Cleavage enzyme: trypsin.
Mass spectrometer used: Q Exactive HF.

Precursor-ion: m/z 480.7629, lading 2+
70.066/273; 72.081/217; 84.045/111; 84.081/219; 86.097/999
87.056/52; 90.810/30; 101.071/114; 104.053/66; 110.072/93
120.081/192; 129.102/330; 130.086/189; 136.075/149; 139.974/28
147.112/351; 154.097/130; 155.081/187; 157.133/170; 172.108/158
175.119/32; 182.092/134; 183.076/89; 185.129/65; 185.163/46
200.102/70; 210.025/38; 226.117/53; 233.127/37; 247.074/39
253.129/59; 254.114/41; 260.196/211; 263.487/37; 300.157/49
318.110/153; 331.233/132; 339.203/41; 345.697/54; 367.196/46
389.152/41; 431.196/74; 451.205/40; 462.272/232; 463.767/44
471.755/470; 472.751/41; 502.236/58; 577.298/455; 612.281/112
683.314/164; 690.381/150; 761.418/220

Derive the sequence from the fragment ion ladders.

The precursor is at m/z 480.7629, its charge is 2+, and its neutral mass is 959.511 Da.

With water plus a proton (19.018) as the starting point, the y ladder from the C-terminus reads:
y1 147.112: +128.094 = K
y2 260.196: +113.084 = L/I
y3 331.233: +71.037 = A
y4 462.272: +131.039 = M
y5 577.298: +115.026 = D
y6 690.381: +113.083 = L/I
y7 761.418: +71.037 = A
Intact peptide (MH+) less the final y ion: 199.10 = maybe A + Q; order not shown

What the steps support is [gap 199.10]ALDMALK; they leave the rest open. I and L are not distinguished.

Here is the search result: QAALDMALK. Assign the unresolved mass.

QA accounts for the 199.10 gap (calc. 199.096).
The peptide's calculated mass is 959.511 Da.

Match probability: 99%
Fragment assignments: 84.045 [imm(Q-NH3)]; 84.081 [imm(K-NH3)]; 86.097 [imm(L/I)]; 101.071 [a1]; 104.053 [imm(M)]; 129.102 [y1-H2O]; 130.086 [y1-NH3]; 147.112 [y1]; 157.133 [internal-AL-CO]; 172.108 [a2]; 182.092 [b2-H2O]; 183.076 [b2-NH3]; 185.129 [internal-AL]; 200.102 [b2]; 247.074 [internal-DM]; 253.129 [b3-H2O]; 254.114 [b3-NH3]; 260.196 [y2]; 300.157 [internal-ALD]; 318.110 [internal-DMA]; 331.233 [y3]; 345.697 [y6²⁺]; 367.196 [b4-NH3]; 431.196 [internal-ALDM]; 462.272 [y4]; 471.755 [prec-H2O²⁺]; 577.298 [y5]; 612.281 [b6-H2O]; 683.314 [b7-H2O]; 690.381 [y6]; 761.418 [y7]